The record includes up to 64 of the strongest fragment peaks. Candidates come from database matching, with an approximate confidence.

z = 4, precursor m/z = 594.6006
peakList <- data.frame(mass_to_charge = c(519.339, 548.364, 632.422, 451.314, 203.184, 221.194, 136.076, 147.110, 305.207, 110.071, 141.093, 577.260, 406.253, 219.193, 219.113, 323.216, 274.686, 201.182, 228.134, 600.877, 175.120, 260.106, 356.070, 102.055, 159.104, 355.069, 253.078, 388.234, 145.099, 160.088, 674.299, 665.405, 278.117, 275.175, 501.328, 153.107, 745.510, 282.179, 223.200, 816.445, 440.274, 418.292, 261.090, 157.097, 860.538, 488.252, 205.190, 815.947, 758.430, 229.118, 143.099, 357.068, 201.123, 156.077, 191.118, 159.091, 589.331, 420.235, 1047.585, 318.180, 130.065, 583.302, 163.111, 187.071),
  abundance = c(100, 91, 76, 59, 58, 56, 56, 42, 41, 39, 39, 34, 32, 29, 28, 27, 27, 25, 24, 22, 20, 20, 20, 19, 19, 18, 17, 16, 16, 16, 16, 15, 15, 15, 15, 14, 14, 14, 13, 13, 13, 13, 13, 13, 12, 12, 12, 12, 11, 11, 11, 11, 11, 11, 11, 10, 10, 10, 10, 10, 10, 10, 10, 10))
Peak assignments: 451.314 -> y1 +K[iTRAQ8plex], 548.364 -> y2 +P, 274.686 -> y2++, 600.877 -> y5++ +YGK[iTRAQ8plex], 665.405 -> y6++ +E, 758.430 -> y8++ +GE, 815.947 -> y9++ +D, 406.253 -> b1 +[iTRAQ8plex]-T, 519.339 -> b2 +I, 632.422 -> b3 +L, 745.510 -> b4 +I, 860.538 -> b5 +D, 501.328 -> b2-H2O, 102.055 -> Imm-E, 136.076 -> Imm-Y, 305.207 -> intact tag, 816.445 -> y9++ 13C
Possible peptides: {"[iTRAQ8plex]-TILIDGEEYGK[iTRAQ8plex]PK[iTRAQ8plex]": "near certain"}
Modifications: an iTRAQ 8-plex tag on the N-terminus, an iTRAQ 8-plex tag on K11 and an iTRAQ 8-plex tag on K13 | Monoisotopic mass: 2374.3876 Da | Mass error: -6.0 ppm | Cleavages seen: 9 of 12 | Protein: Protein containing Polysaccharide lyase family 8, central (C7M84_023750, A0A423U2Y7) | Protein positions: 282-294 | Species: Penaeus vannamei | Observed mass: 2374.373 Da | Stretches of unproven order: G6-E7, Y9-K11

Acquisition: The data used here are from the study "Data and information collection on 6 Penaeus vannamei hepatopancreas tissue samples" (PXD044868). Taxon: Penaeus vannamei. Conditions of this sample: material: hepatopancreas; treatment: white spot syndrome virus infection; time: 12 h post infection. Digestion enzyme: trypsin. Tandem mass spectra were obtained on Q Exactive HF.